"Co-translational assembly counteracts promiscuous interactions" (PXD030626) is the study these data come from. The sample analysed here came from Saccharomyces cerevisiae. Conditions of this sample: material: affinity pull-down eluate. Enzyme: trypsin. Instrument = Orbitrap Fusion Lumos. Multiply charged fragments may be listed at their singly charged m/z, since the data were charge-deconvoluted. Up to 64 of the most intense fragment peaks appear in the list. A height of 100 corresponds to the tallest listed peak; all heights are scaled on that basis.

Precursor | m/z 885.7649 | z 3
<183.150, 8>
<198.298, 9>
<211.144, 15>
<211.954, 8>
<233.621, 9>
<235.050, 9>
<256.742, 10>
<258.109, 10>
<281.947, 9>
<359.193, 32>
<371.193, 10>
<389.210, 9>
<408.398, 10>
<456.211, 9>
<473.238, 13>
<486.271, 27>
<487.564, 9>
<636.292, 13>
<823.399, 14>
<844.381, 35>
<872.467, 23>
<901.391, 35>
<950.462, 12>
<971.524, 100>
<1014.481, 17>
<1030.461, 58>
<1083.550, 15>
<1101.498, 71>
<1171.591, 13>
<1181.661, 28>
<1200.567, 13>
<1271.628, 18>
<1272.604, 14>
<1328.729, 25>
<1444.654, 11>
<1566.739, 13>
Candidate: ADDDKNEILQELTSFLM(+15.99)SNSIQK
Assignment confidence: probable
Modified residues: oxidation on M17
Molecular formula: C112H183N29O43S
Theoretical neutral mass: 2654.2745 Da
Precursor mass error: -0.6 ppm
Matched intensity: 15%
Bonds covered: 6 of 22
Protein match: Protein PEA2 (PEA2, P40091)
Residues: 168-190
Organism: Saccharomyces cerevisiae
Observed mass: 2654.273 Da
Ions assigned: 636.29 is b11^2+, 823.40 is y7, 901.39 is b8, 1014.48 is b9, 1083.55 is y9, 1271.63 is y11